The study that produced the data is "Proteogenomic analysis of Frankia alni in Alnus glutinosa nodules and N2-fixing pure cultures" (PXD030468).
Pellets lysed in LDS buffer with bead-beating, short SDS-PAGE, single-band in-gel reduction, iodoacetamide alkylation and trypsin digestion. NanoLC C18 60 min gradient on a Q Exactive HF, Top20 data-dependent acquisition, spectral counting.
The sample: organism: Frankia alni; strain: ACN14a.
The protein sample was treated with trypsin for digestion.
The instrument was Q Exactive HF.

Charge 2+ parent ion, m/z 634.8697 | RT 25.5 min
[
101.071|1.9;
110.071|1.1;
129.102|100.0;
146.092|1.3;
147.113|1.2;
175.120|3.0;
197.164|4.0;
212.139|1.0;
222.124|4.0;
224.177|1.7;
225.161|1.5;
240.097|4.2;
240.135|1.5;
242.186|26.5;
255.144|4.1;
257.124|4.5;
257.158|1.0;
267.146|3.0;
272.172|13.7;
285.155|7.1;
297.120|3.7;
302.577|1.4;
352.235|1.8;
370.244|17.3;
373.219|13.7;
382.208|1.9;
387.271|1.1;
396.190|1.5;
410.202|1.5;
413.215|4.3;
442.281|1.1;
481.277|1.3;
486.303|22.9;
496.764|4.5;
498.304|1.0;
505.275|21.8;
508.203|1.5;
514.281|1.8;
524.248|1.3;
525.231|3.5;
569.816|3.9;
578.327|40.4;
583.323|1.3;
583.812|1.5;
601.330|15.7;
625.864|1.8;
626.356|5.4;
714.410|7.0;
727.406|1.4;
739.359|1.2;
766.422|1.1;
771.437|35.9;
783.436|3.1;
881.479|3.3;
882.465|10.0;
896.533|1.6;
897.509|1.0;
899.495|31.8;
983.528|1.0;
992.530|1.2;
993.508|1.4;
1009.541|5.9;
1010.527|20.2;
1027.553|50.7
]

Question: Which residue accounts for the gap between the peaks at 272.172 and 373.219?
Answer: The residue matching the gap of 101.047 is threonine (T), residue mass 101.048.

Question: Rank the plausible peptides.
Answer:
1) IKQQGLN(+0.98)ITPR (prob. 0.99)

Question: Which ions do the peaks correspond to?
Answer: [(101.071, "imm(Q)"), (175.120, "y1"), (224.177, "b2-H2O"), (225.161, "b2-NH3"), (242.186, "b2"), (255.144, "y2-NH3"), (257.124, "int(QQ)"), (272.172, "y2"), (352.235, "b3-H2O"), (370.244, "b3"), (373.219, "y3"), (481.277, "b4-NH3"), (486.303, "y4"), (498.304, "b4"), (505.275, "y9-H2O 2+"), (514.281, "y9 2+"), (569.816, "y10-NH3 2+"), (578.327, "y10 2+"), (583.323, "y5-H2O"), (601.330, "y5"), (625.864, "precursor-H2O 2+"), (626.356, "precursor-NH3 2+"), (714.410, "y6"), (771.437, "y7"), (783.436, "b7"), (881.479, "y8-H2O"), (882.465, "y8-NH3"), (899.495, "y8"), (1009.541, "y9-H2O"), (1010.527, "y9-NH3"), (1027.553, "y9")]